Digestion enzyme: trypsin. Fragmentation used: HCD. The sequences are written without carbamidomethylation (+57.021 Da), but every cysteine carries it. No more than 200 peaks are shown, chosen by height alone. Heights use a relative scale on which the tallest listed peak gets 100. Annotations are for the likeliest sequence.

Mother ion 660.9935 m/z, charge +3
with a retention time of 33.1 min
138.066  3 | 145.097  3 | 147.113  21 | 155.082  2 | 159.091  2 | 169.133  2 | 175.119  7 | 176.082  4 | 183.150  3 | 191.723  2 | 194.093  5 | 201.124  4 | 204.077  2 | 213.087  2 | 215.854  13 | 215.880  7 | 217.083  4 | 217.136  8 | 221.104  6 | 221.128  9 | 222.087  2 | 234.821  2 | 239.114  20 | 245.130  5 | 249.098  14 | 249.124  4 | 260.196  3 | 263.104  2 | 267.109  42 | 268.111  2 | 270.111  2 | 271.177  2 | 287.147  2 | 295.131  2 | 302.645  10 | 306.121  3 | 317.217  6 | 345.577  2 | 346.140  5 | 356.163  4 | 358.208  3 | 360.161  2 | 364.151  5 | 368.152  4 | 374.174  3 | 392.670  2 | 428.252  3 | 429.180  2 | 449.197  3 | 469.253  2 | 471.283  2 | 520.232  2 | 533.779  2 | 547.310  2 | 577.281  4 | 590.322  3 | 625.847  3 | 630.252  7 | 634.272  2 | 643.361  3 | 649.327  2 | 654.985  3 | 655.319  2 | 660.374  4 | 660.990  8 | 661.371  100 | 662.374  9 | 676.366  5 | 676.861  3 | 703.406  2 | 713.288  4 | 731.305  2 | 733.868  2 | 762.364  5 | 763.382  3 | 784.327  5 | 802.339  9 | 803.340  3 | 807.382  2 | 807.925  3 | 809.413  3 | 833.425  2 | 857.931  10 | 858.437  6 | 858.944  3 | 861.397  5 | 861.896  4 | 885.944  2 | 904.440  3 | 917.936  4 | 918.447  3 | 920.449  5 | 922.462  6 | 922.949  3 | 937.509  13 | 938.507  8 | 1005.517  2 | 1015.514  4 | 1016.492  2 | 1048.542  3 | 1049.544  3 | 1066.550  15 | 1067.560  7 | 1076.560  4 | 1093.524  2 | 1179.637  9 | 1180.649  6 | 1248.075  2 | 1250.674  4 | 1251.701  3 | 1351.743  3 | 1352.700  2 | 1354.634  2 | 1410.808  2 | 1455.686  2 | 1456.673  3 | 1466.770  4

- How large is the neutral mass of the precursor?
  Computed: 1979.959 Da. Method: (m/z − 1.00728) × 3.

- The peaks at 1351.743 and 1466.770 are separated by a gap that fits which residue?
  The gap equals 115.027 and corresponds to aspartate (D), which has a residue mass of 115.027.

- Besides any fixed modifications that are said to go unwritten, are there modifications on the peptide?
  Negative.

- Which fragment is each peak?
  y1 147.113; y2 260.196; y3 317.217; y5 547.310; y6 703.406; y8 937.509; y8^2+ 469.253; y9 1066.550; y9^2+ 533.779; y10 1179.637; y10^2+ 590.322; y11 1250.674; y11^2+ 625.847; y12 1351.743; y12^2+ 676.366; y13 1466.770; y13^2+ 733.868; y15^2+ 857.931; y16^2+ 922.462; b2 267.109; b3 368.152; b5 630.252; b6 731.305; b7 802.339; b15^2+ 861.397; b16^2+ 917.936; y4-H2O 428.252; y9-H2O 1048.542; y9-NH3 1049.544; b2-H2O 249.098; b6-H2O 713.288; b7-H2O 784.327; b7-H2O^2+ 392.670; a2 239.114; p-H2O^3+ 654.985; p^3+ 660.990; int(DT) 217.083; int(TF-CO) 221.128; int(TF) 249.124; int(FD) 263.104; int(TFD-H2O) 346.140; int(TFD) 364.151; b2 M+1 268.111; p-H2O^3+ M+1 655.319; b7 M+1 803.340; y15^2+ M+1 858.437; y15^2+ M+2 858.944; b15^2+ M+1 861.896; y8 M+1 938.507; y9 M+1 1067.560; y10 M+1 1180.649

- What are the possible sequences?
  HETFDTALESFRTEGIK
Confidence in the match: confident, 99%

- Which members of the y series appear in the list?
  y1, y2, y3, y5, y6, y8, y9, y10, y11, y12, y13, y15 and y16.

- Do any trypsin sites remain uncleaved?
  The chain stayed uncut after R12, which makes 1.

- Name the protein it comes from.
  Spectrin alpha actinin (EmuJ_000151600, A0A087VZH0), residues 1981 to 1997.